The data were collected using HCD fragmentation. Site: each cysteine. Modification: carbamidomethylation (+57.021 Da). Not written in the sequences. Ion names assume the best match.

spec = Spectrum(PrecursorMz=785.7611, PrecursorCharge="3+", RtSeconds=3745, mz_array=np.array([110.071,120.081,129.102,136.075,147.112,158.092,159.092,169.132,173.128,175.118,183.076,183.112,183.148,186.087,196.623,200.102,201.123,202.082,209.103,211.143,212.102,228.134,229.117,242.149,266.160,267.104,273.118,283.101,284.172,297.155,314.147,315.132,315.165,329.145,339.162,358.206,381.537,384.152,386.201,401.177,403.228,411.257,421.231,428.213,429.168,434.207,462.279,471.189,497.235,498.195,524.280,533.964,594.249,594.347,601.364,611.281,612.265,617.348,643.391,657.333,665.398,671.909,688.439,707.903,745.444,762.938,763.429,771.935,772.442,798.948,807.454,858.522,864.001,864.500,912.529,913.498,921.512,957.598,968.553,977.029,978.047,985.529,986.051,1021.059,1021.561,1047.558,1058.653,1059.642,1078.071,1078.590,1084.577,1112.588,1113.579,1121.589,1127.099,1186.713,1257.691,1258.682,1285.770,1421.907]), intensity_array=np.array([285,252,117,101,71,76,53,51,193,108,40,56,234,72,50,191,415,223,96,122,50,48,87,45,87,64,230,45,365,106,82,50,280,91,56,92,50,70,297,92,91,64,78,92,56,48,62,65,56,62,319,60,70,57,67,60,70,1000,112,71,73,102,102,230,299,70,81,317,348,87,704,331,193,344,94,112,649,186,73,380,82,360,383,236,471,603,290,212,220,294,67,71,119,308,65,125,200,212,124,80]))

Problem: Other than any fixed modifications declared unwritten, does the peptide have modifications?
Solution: No, there is none to report.

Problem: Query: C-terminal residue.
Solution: K (lysine).

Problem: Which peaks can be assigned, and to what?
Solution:
y1 +K	147.112
y2 +H	284.172
y3 +H	421.231
y5 +PV	617.348
y6 +K	745.444
y7 +L	858.522
y8 +V	957.598
y9 +T	1058.653
y10 +Q	1186.713
y11 +V	1285.770
y11²⁺	643.391
y12²⁺ +E	707.903
y13²⁺ +Q	771.935
y14²⁺ +A	807.454
y15²⁺ +L	864.001
y16²⁺ +D	921.512
y17²⁺ +Q	985.529
y18²⁺ +A	1021.059
y19²⁺ +N	1078.071
y20²⁺ +S	1121.589
b2 +IS	201.123
b3 +N	315.165
b4 +A	386.201
y1-H2O	129.102
y2-H2O	266.160
y13-H2O²⁺	762.938
y13-NH3²⁺	763.429
y14-NH3²⁺	798.948
y17-NH3²⁺	977.029
y20-H2O²⁺	1112.588
b2-H2O	183.112
b3-H2O	297.155
b5-NH3	497.235
b6-H2O	611.281
b6-NH3	612.265
a2	173.128
a4	358.206
int(NA-CO)	158.092
int(NA)	186.087
int(AQ)	200.102
int(SN)	202.082
int(VQ)	228.134
int(DL)	229.117
int(SNA)	273.118
int(NAQ)	314.147
int(AQE)	329.145
int(SNAQ)	401.177
int(AQDL)	428.213
int(NAQD)	429.168
int(KPVH)	462.279
immonium H	110.071
y13²⁺ M+1	772.442
y15²⁺ M+1	864.500
y18²⁺ M+1	1021.561

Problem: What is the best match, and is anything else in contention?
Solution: ISNAQDLAQEVQTVLKPVHHK (confident, 99%)

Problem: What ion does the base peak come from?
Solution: Assignment for m/z 617.348: y5, i.e. the last 5 residues (PVHHK), charge 1+.

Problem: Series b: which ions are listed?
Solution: b2, b3 and b4.

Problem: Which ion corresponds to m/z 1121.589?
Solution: mz=1121.589; ion=y20²⁺; description=the last 20 residues (SNAQDLAQEVQTVLKPVHHK), charge 2+